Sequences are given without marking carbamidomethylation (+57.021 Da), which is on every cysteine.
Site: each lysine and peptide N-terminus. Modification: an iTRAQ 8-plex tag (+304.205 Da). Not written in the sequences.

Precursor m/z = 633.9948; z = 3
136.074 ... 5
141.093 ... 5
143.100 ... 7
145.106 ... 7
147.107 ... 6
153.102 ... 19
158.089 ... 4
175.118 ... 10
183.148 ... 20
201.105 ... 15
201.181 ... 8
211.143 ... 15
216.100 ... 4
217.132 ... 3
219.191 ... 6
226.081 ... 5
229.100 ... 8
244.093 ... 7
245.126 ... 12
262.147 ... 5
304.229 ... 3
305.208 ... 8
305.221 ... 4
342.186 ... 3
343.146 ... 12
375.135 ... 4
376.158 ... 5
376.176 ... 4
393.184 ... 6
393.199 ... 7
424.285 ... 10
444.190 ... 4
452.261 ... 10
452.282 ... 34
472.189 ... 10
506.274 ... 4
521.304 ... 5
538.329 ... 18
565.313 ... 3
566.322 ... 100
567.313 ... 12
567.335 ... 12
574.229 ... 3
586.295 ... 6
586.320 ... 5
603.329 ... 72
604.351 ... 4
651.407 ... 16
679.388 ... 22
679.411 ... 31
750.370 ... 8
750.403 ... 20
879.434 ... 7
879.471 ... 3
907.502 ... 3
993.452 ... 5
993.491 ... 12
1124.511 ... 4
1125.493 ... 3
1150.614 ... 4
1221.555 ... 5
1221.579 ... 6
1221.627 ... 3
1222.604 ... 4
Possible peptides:
1. FNIPMNEFPIMSR [0.99]
Modified residues: only the fixed ones
Theoretical neutral mass: 1898.9690 Da
Precursor mass error: -3.4 ppm
Matched intensity: 68%
Backbone bonds with an ion: 12 of 12
Protein: Glutathione S-transferase 2 (B4UW81)
Residues: 162-174
Taxon: Arachis hypogaea
Observed mass: 1898.963 Da
Annotation:
mz,ion
175.118,y1
183.148,internal IP-CO
201.105,internal PM-CO
211.143,internal IP
216.100,internal NE-CO
226.081,internal NE-H2O
229.100,internal PM
244.093,internal NE
245.126,y2-NH3
262.147,y2
342.186,internal IPM
375.135,internal MNE
376.158,y3-NH3
393.184,y3
424.285,a1
452.282,b1
472.189,internal PMNE
506.274,y4
538.329,a2
566.322,b2
586.295,y5-NH3
603.329,y5
651.407,a3
679.411,b3
750.403,y6
879.434,y7
907.502,b5
993.491,y8
1124.511,y9
1221.579,y10

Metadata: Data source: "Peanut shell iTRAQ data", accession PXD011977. The sample was prepared from Arachis hypogaea. Conditions of this sample: run type: fraction series; material: shell; extract: high-pH reversed-phase peptide fraction; itraq channels: mixed treatment conditions. Digested with trypsin. What were the spectra measured on? TripleTOF 5600.